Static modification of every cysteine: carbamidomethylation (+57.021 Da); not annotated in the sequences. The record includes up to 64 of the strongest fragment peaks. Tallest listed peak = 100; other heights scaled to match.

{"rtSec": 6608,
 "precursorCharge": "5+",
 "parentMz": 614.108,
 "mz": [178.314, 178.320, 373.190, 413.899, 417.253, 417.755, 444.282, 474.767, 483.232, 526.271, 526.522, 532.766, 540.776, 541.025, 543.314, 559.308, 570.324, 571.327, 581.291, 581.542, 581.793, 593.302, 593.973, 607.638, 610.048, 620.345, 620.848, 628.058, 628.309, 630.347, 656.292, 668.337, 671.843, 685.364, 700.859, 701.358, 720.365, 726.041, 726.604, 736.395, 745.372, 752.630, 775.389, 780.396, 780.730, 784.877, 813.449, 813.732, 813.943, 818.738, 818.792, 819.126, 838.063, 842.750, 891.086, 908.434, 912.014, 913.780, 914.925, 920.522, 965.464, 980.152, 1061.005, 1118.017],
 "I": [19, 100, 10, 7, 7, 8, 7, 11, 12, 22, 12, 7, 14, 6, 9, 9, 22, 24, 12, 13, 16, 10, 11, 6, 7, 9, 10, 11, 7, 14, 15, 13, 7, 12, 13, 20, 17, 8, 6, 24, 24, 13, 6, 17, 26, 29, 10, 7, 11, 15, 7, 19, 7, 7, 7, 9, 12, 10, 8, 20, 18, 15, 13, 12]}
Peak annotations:
784.877: y14^2
780.730: c19^3+i
745.372: y7
701.358: b17^3
965.464: y9
720.365: b18^3
780.396: c19^3
818.738: c20^3
630.347: y6
668.337: b16^3
483.232: y9^2
685.364: b11^2
1118.017: z19^2
474.767: c8^2
593.302: c14^3
373.190: y7^2
620.848: c10^2+i
559.308: y5
620.345: c10^2
908.434: y8
914.925: z16^2
726.041: c18^3
413.899: c10^3
417.253: c7^2
532.766: y10^2
444.282: y4
Best candidate: RKPASIYDYKFEDFEIVGYDADPSIK (confidence 0.99)
Modified residues: none
Formula: C142H208N32O44
Explained intensity: 38%
Cleavages seen: 13 of 25
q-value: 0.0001
Order not shown by the fragments: R1-Y7, Y9-K10, D13-F14, E15-I16, P23-K26

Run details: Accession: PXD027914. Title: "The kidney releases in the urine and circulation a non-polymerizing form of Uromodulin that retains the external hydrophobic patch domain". Experimental condition: organism: Homo sapiens; method: Orbitrap Fusion Lumos, trypsin digest, EThcD. Digestion enzyme: trypsin. Precursors were fragmented using EThcD.